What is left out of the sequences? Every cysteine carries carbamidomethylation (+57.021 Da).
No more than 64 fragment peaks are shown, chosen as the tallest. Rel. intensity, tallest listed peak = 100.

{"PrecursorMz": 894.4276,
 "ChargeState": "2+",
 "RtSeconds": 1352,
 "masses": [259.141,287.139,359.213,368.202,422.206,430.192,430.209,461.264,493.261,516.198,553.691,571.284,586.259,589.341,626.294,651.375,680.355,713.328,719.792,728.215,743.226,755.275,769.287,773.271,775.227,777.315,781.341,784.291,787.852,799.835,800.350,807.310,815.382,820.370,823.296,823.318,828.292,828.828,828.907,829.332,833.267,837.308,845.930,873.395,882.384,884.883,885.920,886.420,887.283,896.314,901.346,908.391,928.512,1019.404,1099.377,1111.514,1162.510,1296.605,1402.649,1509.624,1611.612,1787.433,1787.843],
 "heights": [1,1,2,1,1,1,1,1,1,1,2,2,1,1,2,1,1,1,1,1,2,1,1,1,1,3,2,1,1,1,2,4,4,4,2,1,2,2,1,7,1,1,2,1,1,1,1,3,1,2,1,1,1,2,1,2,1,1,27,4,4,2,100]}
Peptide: ASAGVPGHGSEFQAGPYR
Chance of being right: 0.90
Monoisotopic mass: 1786.8387 Da
Error: +1.1 ppm
Bonds covered: 5 of 17
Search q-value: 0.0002
Protein: Type-5 uracil-DNA glycosylase (CCNA_01618, A0A0H3C7W0)
Position in protein: 171-188
Precursor neutral mass: 1786.841 Da
Residues the ladder does not order: A1-S2, A3-G4, P6-H8, G9-A14, G15-R18
Peak annotations: a4 = 259.141, b4 = 287.139, y16^2+ = 815.382, parent-NH3^2+ = 885.920, y10 = 1111.514, b14 = 1296.605, y13 = 1402.649, parent = 1787.843

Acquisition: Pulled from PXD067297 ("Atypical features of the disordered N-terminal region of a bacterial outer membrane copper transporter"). The sample is from Caulobacter vibrioides NA1000. Digestion enzyme: trypsin. The data come from timsTOF Pro.